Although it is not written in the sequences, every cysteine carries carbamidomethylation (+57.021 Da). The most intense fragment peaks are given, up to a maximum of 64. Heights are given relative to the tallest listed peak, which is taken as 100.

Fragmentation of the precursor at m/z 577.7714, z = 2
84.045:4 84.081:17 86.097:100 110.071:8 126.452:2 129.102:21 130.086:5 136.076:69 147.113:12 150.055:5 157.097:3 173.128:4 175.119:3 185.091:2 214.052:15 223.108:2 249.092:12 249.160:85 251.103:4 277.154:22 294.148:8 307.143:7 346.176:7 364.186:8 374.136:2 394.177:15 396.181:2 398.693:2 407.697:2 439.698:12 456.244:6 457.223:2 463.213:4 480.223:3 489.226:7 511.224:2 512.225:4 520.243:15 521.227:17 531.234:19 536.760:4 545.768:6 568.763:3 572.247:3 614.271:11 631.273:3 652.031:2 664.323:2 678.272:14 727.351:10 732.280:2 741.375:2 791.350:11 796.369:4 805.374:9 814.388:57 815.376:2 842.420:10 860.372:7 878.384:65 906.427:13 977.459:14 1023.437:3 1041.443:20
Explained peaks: y1 +K = 147.11 | y2 +C = 307.14 | y3 +S = 394.18 | y4 +H = 531.23 | y5 +M[Oxidation] = 678.27 | y6 +L = 791.35 | y6^2 = 396.18 | y7 +S = 878.38 | y7^2 = 439.70 | y8 +Y = 1041.44 | y8^2 = 521.23 | b2 +IY = 277.15 | b3 +S = 364.19 | y1-18 = 129.10 | y1-17 = 130.09 | y5-64 = 614.27 | y6-64 = 727.35 | y7-64 = 814.39 | y7-18 = 860.37 | y7-64^2 = 407.70 | y8-18 = 1023.44 | y8-64^2 = 489.23 | y8-18^2 = 512.23 | b3-18 = 346.18 | a2 = 249.16 | prec-64^2 = 545.77 | prec-18^2 = 568.76 | int YS-28 = 223.11 | int YS = 251.10 | int YSLM[Oxidation] = 511.22 | imm K-17 = 84.08 | imm L/I = 86.10 | imm H = 110.07 | imm Y = 136.08
Sequence: IYSLM[Oxidation]HSCK, probability 0.99
Modified residues: oxidation on M5
Elemental formula: C49H79N13O15S2
Calculated mass: 1153.5260 Da
Intensity explained: 80%
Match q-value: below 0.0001
From protein: Ribosomal RNA-processing protein 43 (SMACR_02888, A0A8S8ZH46)
Location: 149-157
Taxon: Sordaria macrospora
Residues the ladder does not order: none

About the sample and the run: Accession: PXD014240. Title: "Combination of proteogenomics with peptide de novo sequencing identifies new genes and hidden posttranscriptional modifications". This sample is of Sordaria macrospora origin. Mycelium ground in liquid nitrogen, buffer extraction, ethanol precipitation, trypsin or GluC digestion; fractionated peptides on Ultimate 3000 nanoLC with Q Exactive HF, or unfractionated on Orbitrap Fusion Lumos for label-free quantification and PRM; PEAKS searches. Peptides were generated by digestion with trypsin.